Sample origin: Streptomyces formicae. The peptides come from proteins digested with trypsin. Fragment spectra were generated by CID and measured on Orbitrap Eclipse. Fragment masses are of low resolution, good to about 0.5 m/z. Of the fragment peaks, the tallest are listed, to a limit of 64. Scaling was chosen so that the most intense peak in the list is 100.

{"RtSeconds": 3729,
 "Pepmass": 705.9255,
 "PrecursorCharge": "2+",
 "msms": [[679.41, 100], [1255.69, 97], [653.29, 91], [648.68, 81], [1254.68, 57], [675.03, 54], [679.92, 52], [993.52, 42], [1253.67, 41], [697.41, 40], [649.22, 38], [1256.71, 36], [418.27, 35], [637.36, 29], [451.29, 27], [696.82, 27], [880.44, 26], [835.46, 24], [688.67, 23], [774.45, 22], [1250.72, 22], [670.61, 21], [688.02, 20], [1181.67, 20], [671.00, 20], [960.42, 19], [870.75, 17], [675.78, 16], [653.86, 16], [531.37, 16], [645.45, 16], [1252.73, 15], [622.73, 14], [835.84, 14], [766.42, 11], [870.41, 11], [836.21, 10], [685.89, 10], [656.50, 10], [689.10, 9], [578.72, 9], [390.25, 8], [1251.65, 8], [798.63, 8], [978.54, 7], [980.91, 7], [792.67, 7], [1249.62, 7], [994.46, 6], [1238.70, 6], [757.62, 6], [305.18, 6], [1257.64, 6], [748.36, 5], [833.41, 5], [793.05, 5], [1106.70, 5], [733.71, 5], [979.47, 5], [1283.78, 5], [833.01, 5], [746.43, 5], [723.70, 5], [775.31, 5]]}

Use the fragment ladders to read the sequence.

Converting the precursor at m/z 705.9255 (2+) to neutral mass gives 1409.836 Da.

Stepping through the y ions from the C-terminus, beginning from water plus a proton (19.018):
y1 451.29: +432.27 = K(+304.21)
y 637.36: +186.07 = tentatively W, or A + D, or E + G, or S + V, order unknown
y 766.42: +129.06 = E
y 880.44: +114.02 = N
y 993.52: +113.08 = L/I
What is left from the last y ion to MH+: 417.32 = L/I with the terminal +304.21

Here is the b series, read from the N-terminus and starting from a proton (1.007):
b1 418.27: +417.26 = L/I with the terminal +304.21
b2 531.37: +113.10 = L/I
b3 645.45: +114.08 = N
b4 774.45: +129.00 = E
b 960.42: +185.97 = tentatively W, or A + D, or E + G, or S + V, order unknown
Interval from the last b ion to the full peptide (MH+ less H2O): 432.41 = K(+304.21)

Putting the steps together: (+304.21)-LLNE<gap 185.97>K(+304.21). This is not a full sequence. Each L may be isoleucine.

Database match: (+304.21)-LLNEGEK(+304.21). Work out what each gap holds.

Gap 185.97 -> GE (186.064)
Total: 1409.838 Da calculated, 1409.836 Da from the precursor.

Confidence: secure
Peak identities: 451.29 = y1, 637.36 = y3, 766.42 = y4, 880.44 = y5, 993.52 = y6, 418.27 = b1, 531.37 = b2, 645.45 = b3, 774.45 = b4, 960.42 = b6, 748.36 = y4-H2O, 390.25 = a1, 746.43 = a4, 696.82 = precursor-H2O++, 775.31 = b4 isotope, 994.46 = y6 isotope